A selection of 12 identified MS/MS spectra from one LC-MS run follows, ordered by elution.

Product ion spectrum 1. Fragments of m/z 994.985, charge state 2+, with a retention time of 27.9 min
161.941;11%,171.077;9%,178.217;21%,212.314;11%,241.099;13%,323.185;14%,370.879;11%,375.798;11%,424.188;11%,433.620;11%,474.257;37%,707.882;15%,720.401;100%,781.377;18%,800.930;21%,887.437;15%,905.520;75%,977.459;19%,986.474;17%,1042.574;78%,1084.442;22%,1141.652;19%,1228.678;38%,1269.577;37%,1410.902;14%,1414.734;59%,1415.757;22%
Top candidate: SEGDSVGESVHGKPSVVYR, 90%
Backbone bonds with an ion: 7 of 18
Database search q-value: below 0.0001
Interpreted peaks: int. HGK = 323.185, y13++ = 707.882, y6 = 720.401, y15++ = 800.930, y8 = 905.520, p-NH3++ = 986.474, y9 = 1042.574, b11 = 1084.442, y10 = 1141.652, y11 = 1228.678, b13 = 1269.577, y13 = 1414.734

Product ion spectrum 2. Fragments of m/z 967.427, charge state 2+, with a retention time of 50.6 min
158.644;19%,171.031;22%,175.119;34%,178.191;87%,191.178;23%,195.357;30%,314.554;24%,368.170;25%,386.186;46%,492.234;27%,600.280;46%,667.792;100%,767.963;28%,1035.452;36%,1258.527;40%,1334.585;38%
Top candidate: TFHVDSPDEREEWMR, 90%
Backbone bonds with an ion: 5 of 14
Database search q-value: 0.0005
Interpreted peaks: y1 = 175.119, b3-H2O = 368.170, b3 = 386.186, y3 = 492.234, b5 = 600.280, y10++ = 667.792, y7 = 1035.452, y10 = 1334.585

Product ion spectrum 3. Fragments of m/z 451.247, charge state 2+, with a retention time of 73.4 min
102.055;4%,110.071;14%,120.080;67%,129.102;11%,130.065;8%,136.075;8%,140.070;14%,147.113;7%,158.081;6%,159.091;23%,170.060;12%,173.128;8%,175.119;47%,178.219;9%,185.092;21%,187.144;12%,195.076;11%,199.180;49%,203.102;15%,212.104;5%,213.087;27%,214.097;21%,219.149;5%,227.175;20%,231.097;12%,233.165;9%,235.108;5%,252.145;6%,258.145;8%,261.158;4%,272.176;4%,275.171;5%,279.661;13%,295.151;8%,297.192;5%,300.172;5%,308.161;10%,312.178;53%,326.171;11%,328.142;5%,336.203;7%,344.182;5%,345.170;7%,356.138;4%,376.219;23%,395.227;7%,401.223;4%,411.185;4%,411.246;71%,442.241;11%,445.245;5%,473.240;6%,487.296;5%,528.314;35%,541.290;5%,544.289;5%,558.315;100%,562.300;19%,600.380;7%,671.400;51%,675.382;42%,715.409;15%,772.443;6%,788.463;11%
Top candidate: WDLQALR, 90%
Backbone bonds with an ion: 4 of 6
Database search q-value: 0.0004
Interpreted peaks: Imm-W = 159.091, y1 = 175.119, p-H2O++ = 442.241, y4 = 487.296, y5 = 600.380, y6 = 715.409

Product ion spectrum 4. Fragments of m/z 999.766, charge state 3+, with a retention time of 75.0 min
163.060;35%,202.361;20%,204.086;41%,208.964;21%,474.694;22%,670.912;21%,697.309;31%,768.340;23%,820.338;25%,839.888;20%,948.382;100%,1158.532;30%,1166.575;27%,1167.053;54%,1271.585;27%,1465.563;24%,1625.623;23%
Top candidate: RSM[Oxidation]DEANQPLLTDQYQC[Carbamidomethyl]YAEEYEK, 90%
Backbone bonds with an ion: 7 of 23
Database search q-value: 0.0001
Interpreted peaks: b8++ = 474.694, y5 = 697.309, y6 = 768.340, b7 = 820.338, b8 = 948.382, b10 = 1158.532, b11 = 1271.585, y12 = 1625.623

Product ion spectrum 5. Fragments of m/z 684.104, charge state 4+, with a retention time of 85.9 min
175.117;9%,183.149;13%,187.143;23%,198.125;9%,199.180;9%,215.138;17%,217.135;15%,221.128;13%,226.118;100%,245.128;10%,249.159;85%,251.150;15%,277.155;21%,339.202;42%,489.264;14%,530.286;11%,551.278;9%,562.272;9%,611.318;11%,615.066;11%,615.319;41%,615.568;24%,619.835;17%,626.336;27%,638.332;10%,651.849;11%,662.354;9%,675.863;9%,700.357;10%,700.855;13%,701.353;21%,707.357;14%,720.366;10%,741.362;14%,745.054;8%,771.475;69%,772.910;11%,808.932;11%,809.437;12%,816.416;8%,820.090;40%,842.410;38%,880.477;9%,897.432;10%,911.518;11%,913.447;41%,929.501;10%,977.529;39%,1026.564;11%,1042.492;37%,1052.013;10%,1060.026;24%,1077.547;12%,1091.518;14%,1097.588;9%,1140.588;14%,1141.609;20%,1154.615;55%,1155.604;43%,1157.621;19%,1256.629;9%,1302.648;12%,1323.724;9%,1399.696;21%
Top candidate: IYPQIPDHLKEPFLEATDNSHLR, 90%
Backbone bonds with an ion: 10 of 22
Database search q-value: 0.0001
Interpreted peaks: y1 = 175.117, a2 = 249.159, b2 = 277.155, int. PQI = 339.202, b9-H2O++ = 530.286, int. PQIPD = 551.278, y21++++ = 615.066, y5 = 626.336, y12++ = 700.357, y12++ isotope = 700.855, y12++ 2nd isotope = 701.353, int. PDHLKE = 720.366, y6 = 741.362, y7 = 842.410, y8 = 913.447, y9 = 1042.492, y18++ = 1060.026, y11 = 1302.648, y12 = 1399.696

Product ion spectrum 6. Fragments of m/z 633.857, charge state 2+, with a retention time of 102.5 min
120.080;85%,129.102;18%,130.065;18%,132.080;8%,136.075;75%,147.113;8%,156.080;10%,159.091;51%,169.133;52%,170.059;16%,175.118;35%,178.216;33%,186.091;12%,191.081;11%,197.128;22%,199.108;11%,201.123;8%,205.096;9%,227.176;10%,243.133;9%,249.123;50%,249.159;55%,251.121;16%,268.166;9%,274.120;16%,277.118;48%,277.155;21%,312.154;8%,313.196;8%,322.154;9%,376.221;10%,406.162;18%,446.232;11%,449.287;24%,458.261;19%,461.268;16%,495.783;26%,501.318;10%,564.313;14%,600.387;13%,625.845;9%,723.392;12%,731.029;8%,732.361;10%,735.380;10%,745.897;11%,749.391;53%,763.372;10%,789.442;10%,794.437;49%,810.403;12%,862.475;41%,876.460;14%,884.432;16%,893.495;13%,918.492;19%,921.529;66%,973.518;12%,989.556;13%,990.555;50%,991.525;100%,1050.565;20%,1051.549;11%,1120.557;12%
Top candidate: LYPVASLFTQK, 99%
Backbone bonds with an ion: 6 of 10
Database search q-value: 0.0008
Interpreted peaks: Imm-F = 120.080, y1-H2O = 129.102, Imm-Y = 136.075, y1 = 147.113, a2 = 249.159, int. PVA = 268.166, b2 = 277.155, y3 = 376.221, y9++ = 495.783, y6 = 723.392, y7 = 794.437, y8 = 893.495, y9-NH3 = 973.518, y9 = 990.555

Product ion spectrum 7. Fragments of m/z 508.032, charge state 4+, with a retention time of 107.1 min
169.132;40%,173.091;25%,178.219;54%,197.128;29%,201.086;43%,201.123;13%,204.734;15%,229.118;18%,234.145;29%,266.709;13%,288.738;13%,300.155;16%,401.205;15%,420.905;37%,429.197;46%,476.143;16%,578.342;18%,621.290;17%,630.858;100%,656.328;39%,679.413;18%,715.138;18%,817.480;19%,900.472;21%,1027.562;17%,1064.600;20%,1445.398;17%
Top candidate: AEVEINIPVTFHGLFKKS, 90%
Backbone bonds with an ion: 7 of 17
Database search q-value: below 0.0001
Interpreted peaks: int. PV-CO = 169.132, a2 = 173.091, int. PV = 197.128, b2 = 201.086, int. VT = 201.123, int. EV = 229.118, y2 = 234.145, b3 = 300.155, a4 = 401.205, y11+++ = 420.905, b4 = 429.197, y11++ = 630.858, b6 = 656.328, y6 = 679.413

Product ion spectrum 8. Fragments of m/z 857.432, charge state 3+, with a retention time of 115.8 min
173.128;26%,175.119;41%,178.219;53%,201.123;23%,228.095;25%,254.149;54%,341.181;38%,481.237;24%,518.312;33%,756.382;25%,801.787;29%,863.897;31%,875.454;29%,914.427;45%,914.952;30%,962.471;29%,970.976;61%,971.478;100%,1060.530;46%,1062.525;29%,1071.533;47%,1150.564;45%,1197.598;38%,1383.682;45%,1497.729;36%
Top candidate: ASISASILTTQNGEHNALEDLVMR, 90%
Backbone bonds with an ion: 10 of 23
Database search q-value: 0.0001
Interpreted peaks: int. SI-CO = 173.128, y1 = 175.119, int. SI = 201.123, b3-H2O = 254.149, b4-H2O = 341.181, y4 = 518.312, y15++ = 863.897, y7 = 875.454, y16++ = 914.427, y17-NH3++ = 962.471, y17++ = 970.976, y17++ isotope = 971.478, y9 = 1060.530, y19-NH3++ = 1062.525, y10 = 1197.598, y12 = 1383.682, y13 = 1497.729

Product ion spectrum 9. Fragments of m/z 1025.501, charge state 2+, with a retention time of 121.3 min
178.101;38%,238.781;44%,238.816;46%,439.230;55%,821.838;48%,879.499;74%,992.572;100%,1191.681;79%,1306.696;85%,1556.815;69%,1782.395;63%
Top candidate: VYC[Carbamidomethyl]ASYDQALLLVDTYR, 90%
Backbone bonds with an ion: 6 of 16
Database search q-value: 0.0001
Interpreted peaks: y3 = 439.230, y7 = 879.499, y8 = 992.572, y10 = 1191.681, y11 = 1306.696, y13 = 1556.815

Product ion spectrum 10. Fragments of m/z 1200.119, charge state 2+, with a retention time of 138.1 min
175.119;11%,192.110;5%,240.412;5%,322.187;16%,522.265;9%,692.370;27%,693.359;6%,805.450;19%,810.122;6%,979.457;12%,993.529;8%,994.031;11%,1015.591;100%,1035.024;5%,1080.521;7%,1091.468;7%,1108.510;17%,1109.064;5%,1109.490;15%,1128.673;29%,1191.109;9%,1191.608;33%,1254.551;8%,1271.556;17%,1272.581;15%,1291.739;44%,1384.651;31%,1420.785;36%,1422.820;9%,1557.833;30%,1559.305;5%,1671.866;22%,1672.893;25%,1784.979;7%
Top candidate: IANDNSLNHEYLPILGLAEFR, 99%
Backbone bonds with an ion: 13 of 20
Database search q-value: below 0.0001
Interpreted peaks: y1 = 175.119, y2 = 322.187, y4 = 522.265, y6 = 692.370, y7 = 805.450, b9 = 979.457, y17++ = 993.529, y17++ isotope = 994.031, y9 = 1015.591, b10-NH3 = 1091.468, b10 = 1108.510, y10 = 1128.673, p-H2O++ = 1191.109, p-NH3++ = 1191.608, b11-NH3 = 1254.551, b11 = 1271.556, y11 = 1291.739, b12 = 1384.651, y12 = 1420.785, y13 = 1557.833, y14 = 1671.866, y15 = 1784.979

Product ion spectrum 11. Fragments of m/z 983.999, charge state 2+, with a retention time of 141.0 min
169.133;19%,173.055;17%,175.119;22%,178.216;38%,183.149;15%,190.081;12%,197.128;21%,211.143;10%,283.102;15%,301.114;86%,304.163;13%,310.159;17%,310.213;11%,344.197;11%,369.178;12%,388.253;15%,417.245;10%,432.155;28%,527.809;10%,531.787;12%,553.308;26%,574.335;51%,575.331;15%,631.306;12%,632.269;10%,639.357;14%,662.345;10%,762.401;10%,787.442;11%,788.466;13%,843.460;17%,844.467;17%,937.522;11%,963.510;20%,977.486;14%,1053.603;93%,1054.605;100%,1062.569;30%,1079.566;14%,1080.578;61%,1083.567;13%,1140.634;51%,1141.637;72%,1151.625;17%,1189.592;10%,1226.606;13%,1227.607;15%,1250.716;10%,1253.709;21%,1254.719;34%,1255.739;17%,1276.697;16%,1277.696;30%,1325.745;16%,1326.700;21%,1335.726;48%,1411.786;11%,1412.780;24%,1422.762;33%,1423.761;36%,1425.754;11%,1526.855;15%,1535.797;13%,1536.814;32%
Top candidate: DGQMLSPSSLYTIWLQK, 99%
Backbone bonds with an ion: 8 of 16
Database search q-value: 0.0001
Interpreted peaks: b2 = 173.055, b3-H2O = 283.102, b3 = 301.114, y3 = 388.253, b4 = 432.155, y4 = 574.335, b6 = 632.269, y6 = 788.466, y11 = 1335.726, y12 = 1422.762, y12 isotope = 1423.761

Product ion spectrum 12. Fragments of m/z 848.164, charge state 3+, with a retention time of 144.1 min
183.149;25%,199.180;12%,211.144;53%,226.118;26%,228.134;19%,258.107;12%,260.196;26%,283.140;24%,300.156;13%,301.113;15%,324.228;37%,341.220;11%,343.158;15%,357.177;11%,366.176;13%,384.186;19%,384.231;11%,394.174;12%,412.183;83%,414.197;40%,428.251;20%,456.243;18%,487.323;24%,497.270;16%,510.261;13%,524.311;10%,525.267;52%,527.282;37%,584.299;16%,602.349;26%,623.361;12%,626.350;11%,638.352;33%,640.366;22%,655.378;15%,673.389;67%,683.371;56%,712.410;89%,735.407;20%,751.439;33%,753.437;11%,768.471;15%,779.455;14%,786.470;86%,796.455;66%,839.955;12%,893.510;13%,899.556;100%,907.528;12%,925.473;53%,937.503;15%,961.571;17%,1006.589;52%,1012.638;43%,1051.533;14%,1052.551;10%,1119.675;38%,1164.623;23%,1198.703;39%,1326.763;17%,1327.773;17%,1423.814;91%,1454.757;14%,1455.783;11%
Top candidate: GIEGVQVIPLIPGAGEIIIADNIIK, 99%
Backbone bonds with an ion: 18 of 24
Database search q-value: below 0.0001
Interpreted peaks: int. IP-CO = 183.149, int. IP = 211.144, int. PGA = 226.118, int. VQ = 228.134, int. AGE = 258.107, y2 = 260.196, int. PGAG = 283.140, b3 = 300.156, int. ADN = 301.113, int. IPL = 324.228, int. QVI = 341.220, int. DNI = 343.158, b4 = 357.177, int. PGAGE = 412.183, int. EGVQ = 414.197, a5 = 428.251, b5 = 456.243, y4 = 487.323, int. PGAGEI = 525.267, b6 = 584.299, y5 = 602.349, y6-H2O = 655.378, y6 = 673.389, b7 = 683.371, y14++ = 712.410, y7 = 786.470, b8 = 796.455, b9 = 893.510, y8 = 899.556, b10 = 1006.589, y9 = 1012.638, b11 = 1119.675, y11 = 1198.703, y13 = 1326.763, y13 isotope = 1327.773, y14 = 1423.814

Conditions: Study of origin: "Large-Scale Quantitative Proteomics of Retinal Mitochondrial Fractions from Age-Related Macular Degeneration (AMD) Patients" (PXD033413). This one is from Homo sapiens. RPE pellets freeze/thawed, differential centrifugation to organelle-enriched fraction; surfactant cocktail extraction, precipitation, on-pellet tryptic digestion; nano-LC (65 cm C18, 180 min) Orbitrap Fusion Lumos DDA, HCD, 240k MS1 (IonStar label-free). Enzyme: trypsin. Data acquired on Orbitrap Fusion Lumos.